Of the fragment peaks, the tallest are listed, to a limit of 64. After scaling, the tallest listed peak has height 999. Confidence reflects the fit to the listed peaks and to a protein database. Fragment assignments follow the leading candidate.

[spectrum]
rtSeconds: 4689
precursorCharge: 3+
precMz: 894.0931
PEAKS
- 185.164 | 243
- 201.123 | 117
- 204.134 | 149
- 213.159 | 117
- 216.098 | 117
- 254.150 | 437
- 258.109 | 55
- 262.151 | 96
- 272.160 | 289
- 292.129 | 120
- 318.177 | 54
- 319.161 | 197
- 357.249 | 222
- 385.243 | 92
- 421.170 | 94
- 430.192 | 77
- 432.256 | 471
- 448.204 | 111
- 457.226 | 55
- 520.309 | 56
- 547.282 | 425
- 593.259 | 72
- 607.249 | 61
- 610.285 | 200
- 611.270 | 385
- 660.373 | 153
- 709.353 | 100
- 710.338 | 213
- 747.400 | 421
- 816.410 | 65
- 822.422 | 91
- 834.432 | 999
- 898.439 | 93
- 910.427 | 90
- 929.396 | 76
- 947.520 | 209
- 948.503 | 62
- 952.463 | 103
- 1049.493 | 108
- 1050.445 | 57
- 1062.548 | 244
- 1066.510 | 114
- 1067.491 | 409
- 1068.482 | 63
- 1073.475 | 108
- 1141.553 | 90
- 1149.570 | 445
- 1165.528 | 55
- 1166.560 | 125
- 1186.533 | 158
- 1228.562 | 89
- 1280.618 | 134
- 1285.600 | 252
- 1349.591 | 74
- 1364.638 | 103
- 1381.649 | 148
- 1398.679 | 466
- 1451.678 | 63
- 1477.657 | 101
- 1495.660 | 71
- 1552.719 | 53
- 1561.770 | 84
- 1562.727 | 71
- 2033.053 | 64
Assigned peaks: {"204.134": "y2", "318.177": "y3", "610.285": "y5", "709.353": "y6", "1066.510": "y9", "201.123": "b2", "272.160": "b3", "385.243": "b4", "430.192": "y4-NH3", "593.259": "y5-NH3", "254.150": "b3-H2O", "357.249": "a4"}
Candidate: LSAIYGGTYM(+15.99)LNTNVDELVYENGK
ID confidence: 0.90
Other contenders: none found
Formula: C118H182N28O41S
Calculated monoisotopic mass: 2679.2738 Da
Mass error: -6.1 ppm
Bond coverage: 8 of 23
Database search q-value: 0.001
Protein match: Rab GDP dissociation inhibitor (SMACR_01701, A0A8S9A132)
Residues: 253-276
Organism: Sordaria macrospora
Precursor neutral mass: 2679.257 Da
Residues whose order the peaks leave open: L1-S2, Y5-V15, D16-L18, Y20-E21, G23-K24

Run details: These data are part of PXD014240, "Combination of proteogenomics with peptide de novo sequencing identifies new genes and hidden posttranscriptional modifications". The sample analysed here came from Sordaria macrospora. Experimental condition: strain: R19027 (wild type); genotype: wild type; genome: PRJNA391581; material: mycelium; time: 7 days; medium: BMM liquid medium; method: trypsin digestion, pH 8. Enzymatic digestion was performed using trypsin.